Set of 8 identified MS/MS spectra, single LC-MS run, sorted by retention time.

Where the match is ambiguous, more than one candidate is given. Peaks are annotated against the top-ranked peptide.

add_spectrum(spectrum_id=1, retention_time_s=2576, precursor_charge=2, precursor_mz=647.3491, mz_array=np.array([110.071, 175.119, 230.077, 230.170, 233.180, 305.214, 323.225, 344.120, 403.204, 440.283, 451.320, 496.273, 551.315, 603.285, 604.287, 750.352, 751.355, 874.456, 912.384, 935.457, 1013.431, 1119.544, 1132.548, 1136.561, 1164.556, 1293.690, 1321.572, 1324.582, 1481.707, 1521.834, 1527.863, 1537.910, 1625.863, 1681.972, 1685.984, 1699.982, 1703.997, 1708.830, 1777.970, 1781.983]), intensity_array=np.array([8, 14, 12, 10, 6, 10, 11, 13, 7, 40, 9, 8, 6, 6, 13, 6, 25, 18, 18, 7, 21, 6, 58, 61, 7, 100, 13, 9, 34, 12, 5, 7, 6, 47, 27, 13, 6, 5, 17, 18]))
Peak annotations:
175.12,y1
874.46,y8
935.46,b6
1293.69,precursor
305.21,tag ion
Candidate: [+304.2071]-DNIC[+57.0215]GALAR 90%

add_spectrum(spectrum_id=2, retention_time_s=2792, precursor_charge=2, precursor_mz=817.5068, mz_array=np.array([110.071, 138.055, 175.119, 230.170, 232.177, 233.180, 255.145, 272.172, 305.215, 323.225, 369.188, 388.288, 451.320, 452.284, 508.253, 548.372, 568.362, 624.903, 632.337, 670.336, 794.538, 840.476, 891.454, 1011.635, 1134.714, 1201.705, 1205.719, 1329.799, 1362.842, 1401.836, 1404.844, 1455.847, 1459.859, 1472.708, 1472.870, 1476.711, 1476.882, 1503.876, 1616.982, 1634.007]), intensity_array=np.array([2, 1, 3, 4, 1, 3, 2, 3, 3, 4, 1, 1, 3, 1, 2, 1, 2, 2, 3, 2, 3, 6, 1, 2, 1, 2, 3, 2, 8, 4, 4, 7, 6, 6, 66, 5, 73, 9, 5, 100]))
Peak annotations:
175.12,y1
272.17,y2
840.48,y7
794.54,b2
568.36,b5++
624.90,b6++
1362.84,b7
255.15,y2-NH3
369.19,y3-NH3
1634.01,precursor
305.22,tag ion
Candidate: [+304.2071]-GK[+304.2071]PLMLNPR 90%

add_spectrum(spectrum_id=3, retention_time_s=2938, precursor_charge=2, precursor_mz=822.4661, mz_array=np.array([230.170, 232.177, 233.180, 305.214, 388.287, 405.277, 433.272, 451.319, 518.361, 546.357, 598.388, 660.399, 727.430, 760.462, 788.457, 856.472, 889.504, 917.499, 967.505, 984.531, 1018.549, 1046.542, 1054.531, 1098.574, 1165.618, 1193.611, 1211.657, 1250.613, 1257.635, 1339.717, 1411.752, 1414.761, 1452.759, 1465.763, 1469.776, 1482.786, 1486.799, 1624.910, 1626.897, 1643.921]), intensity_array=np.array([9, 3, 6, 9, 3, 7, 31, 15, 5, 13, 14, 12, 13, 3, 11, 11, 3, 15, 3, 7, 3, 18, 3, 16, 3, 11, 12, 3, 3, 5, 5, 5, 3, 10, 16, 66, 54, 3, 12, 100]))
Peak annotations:
451.32,y1
598.39,y2
727.43,y3
856.47,y4
984.53,y5
1098.57,y6
1211.66,y7
433.27,b1
546.36,b2
660.40,b3
788.46,b4
917.50,b5
1046.54,b6
1193.61,b7
967.51,y5-NH3
405.28,a1
518.36,a2
760.46,a4
889.50,a5
1018.55,a6
1165.62,a7
1643.92,precursor
305.21,tag ion
Candidate: [+304.2071]-QINQEEFK[+304.2071] 99%

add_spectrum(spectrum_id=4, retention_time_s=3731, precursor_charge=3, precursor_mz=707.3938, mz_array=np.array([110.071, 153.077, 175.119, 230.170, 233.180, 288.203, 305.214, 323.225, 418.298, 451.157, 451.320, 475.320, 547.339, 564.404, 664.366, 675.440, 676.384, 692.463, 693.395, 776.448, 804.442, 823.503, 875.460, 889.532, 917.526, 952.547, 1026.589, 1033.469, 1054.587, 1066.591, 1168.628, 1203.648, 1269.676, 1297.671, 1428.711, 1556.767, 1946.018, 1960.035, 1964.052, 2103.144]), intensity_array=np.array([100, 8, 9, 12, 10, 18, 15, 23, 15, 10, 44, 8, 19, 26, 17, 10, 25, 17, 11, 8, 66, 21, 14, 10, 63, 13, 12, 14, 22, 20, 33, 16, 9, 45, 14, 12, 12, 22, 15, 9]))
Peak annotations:
451.32,y1
564.40,y2
692.46,y3
823.50,y4
952.55,y5
1066.59,y6
1203.65,y7
418.30,b1
547.34,b2
676.38,b3
804.44,b4
917.53,b5
1054.59,b6
1168.63,b7
1297.67,b8
1428.71,b9
1556.77,b10
675.44,y3-NH3
776.45,a4
889.53,a5
1026.59,a6
1269.68,a8
110.07,imm. H
305.21,tag ion
Candidate: [+304.2071]-LEEQLHNEMQLK[+304.2071] 99%

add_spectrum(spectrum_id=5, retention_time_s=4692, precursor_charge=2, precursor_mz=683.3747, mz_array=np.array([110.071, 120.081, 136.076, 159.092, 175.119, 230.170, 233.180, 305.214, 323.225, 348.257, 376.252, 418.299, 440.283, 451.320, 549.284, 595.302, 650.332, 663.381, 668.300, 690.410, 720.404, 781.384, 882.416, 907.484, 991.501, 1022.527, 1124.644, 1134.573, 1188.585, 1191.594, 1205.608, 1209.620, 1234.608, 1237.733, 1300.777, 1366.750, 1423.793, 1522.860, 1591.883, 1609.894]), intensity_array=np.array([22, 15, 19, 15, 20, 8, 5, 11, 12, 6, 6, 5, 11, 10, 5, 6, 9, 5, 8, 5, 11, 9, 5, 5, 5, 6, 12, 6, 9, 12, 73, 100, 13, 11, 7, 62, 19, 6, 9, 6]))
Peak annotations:
175.12,y1
376.25,b1
663.38,b4
720.40,b5
348.26,a1
159.09,imm. W
305.21,tag ion
Candidate: [+304.2071]-AMGVGWWVR 90%

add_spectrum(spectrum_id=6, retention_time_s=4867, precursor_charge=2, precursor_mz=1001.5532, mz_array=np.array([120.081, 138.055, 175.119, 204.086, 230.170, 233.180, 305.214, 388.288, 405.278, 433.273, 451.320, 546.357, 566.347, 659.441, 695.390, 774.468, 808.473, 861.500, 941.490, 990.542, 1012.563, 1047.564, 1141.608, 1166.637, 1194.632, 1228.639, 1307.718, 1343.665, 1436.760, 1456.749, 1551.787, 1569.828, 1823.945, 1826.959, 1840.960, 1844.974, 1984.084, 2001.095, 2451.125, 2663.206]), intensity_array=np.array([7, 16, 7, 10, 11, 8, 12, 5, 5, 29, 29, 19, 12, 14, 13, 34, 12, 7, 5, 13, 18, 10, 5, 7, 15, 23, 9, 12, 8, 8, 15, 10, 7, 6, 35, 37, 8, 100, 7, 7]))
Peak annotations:
451.32,y1
566.35,y2
695.39,y3
808.47,y4
1012.56,y6
1141.61,y7
1228.64,y8
1343.67,y9
1456.75,y10
1569.83,y11
433.27,b1
546.36,b2
659.44,b3
774.47,b4
861.50,b5
990.54,b6
1047.56,b7
1194.63,b8
1307.72,b9
1436.76,b10
1551.79,b11
405.28,a1
1166.64,a8
120.08,imm. F
305.21,tag ion
Candidate: [+304.2071]-QLLDSEGFLEDK[+304.2071] 99%

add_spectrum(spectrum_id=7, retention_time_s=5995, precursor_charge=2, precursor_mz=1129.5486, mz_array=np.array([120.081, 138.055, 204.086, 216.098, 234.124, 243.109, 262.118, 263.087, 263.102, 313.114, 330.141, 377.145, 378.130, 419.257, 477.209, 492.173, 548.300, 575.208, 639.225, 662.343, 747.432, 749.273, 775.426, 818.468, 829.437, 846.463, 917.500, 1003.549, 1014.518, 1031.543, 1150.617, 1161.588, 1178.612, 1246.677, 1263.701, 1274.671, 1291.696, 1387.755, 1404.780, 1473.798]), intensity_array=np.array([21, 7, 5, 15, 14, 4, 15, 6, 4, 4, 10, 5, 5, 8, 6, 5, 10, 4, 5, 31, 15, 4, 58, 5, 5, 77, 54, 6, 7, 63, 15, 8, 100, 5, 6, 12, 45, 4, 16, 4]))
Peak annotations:
263.09,y2
639.23,y5
419.26,b1
548.30,b2
662.34,b3
775.43,b4
846.46,b5
917.50,b6
1031.54,b7
1178.61,b8
1291.70,b9
1404.78,b10
749.27,y6-H2O
829.44,b5-NH3
1014.52,b7-NH3
1161.59,b8-NH3
1274.67,b9-NH3
1387.76,b10-NH3
1473.80,b11-H2O
747.43,a4
818.47,a5
1003.55,a7
1150.62,a8
1263.70,a9
216.10,int SQ
234.12,int NF-CO
243.11,int QN
262.12,int NF
263.10,int FD
330.14,int SQN
377.15,int NFD
378.13,int FDD
477.21,int SQNF
492.17,int NFDD
120.08,imm. F
Candidate: [+304.2071]-NENLAANFLLSQNFDDE 99%

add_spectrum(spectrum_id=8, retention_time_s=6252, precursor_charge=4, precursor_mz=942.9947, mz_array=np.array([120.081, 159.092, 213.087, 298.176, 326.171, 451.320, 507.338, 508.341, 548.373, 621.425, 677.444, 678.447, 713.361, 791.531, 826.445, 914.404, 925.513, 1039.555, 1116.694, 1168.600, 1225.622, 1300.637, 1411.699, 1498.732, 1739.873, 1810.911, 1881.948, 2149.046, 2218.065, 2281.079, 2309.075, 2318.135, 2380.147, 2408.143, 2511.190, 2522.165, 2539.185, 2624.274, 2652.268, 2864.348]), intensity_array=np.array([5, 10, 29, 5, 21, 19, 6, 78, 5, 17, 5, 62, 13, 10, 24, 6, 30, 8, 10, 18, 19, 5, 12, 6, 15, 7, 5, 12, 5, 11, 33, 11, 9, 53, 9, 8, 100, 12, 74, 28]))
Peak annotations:
451.32,y1
508.34,y2
621.43,y3
678.45,y4
791.53,y5
1116.69,y8
713.36,b3
826.45,b4
925.51,b5
1039.56,b6
1168.60,b7
1225.62,b8
1411.70,b9
1498.73,b10
1739.87,b12
1810.91,b13
1881.95,b14
2522.17,b19-H2O
213.09,int PD
326.17,int LPD
120.08,imm. F
159.09,imm. W
Candidate: [+304.2071]-TC[+57.0215]FLVNEGWSQLAAMHC[+57.0215]VMLPDLLGLGK[+304.2071] 99%

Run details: Organism(s): Rattus norvegicus. Sample details: material: hippocampus; time: aged (70 weeks old at start); tmt mix: ethanol gavage and water gavage rats; fraction: 21. Proteins were proteolysed with trypsin. Run on Q Exactive HF.